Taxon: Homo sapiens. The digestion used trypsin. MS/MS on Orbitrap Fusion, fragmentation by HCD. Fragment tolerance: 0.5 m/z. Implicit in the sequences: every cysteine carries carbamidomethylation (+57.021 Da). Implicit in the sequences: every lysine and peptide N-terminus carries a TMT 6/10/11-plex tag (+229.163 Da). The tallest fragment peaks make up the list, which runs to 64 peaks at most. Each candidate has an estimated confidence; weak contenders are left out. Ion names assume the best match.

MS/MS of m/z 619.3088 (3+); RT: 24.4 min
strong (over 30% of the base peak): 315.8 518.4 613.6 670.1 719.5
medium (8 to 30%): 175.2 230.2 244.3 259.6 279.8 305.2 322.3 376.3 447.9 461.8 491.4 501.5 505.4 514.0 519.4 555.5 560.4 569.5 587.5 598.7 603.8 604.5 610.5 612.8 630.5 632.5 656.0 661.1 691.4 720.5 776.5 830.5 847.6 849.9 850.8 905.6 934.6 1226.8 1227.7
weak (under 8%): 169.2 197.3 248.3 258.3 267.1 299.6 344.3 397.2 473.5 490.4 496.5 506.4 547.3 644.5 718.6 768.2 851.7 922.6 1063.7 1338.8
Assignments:
175.2 → y1
258.3 → b2²⁺
305.2 → y2-NH3
315.8 → b3²⁺
322.3 → y2
397.2 → b4²⁺
461.8 → b5²⁺
496.5 → b6-H2O²⁺
505.4 → b6²⁺
518.4 → y4
519.4 → y4 iso1
560.4 → b7-H2O²⁺
569.5 → b7²⁺
630.5 → b3
632.5 → y5
661.1 → b9-H2O²⁺
670.1 → b9²⁺
718.6 → b10²⁺
719.5 → y6
720.5 → y6 iso1
768.2 → b11²⁺
776.5 → b4-NH3
830.5 → y7-NH3
847.6 → y7
905.6 → b5-NH3
922.6 → b5
934.6 → y8
1063.7 → y9
1226.8 → y10
1227.7 → y10 iso1
1338.8 → b9
Peptide: REDYESQSNPVFR
Estimated probability: 99%
Runners-up: none
Elemental formula: C77[13C]4H123N22[15N]O27 | Calculated monoisotopic mass: 1854.9063 Da | Error: -0.9 ppm | Bonds covered: 11 of 12 | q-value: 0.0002 | Neutral mass: 1854.905 Da